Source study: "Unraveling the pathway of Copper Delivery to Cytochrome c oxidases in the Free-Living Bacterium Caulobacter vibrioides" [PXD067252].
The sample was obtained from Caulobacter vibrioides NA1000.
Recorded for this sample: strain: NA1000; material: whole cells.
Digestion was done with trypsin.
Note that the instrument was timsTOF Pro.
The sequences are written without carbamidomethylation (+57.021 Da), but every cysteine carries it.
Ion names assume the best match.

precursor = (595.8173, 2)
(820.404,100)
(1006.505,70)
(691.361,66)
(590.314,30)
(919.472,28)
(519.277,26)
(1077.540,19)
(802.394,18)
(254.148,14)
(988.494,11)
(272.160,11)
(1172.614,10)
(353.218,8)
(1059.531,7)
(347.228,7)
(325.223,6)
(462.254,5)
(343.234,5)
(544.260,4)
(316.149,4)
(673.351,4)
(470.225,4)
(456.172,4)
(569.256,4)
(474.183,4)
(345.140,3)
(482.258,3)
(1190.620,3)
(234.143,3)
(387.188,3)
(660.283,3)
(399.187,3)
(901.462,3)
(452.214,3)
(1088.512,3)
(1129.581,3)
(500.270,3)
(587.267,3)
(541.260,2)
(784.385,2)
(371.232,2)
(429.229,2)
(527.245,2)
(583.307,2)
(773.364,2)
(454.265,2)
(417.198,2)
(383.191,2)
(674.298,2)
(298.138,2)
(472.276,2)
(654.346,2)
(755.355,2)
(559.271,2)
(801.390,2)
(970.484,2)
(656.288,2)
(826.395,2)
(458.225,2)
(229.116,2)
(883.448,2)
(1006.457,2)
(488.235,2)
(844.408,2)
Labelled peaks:
234.143  y2
347.228  y3
462.254  y4
519.277  y5
590.314  y6
691.361  y7
820.404  y8
919.472  y9
1006.505  y10
1077.540  y11
272.160  b3
371.232  b4
500.270  b5
844.408  b9
673.351  y7-H2O
802.394  y8-H2O
901.462  y9-H2O
988.494  y10-H2O
1059.531  y11-H2O
254.148  b3-H2O
353.218  b4-H2O
482.258  b5-H2O
583.307  b6-H2O
654.346  b7-H2O
826.395  b9-H2O
343.234  a4
472.276  a5
1190.620  prec
229.116  int(VE)
298.138  int(SVE-H2O)
316.149  int(SVE)
345.140  int(TAGD)
387.188  int(ASVE)
417.198  int(SVET)
Rank 1: LASVETAGDLSK
Certainty: 99%
Alternative assignments: none
Modified residues: none
Chemical formula: C50H87N13O20
Theoretical neutral mass: 1189.6190 Da
Intensity explained: 85%
Backbone bonds with an ion: 10 of 11
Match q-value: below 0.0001
From protein: Probable acyl carrier protein CCNA_01221 (CCNA_01221, A0A0H3C7L7)
Protein positions: 66-77
Protein's organism: Caulobacter vibrioides
Observed mass: 1189.620 Da
Order not fixed by the main ion series: S11-K12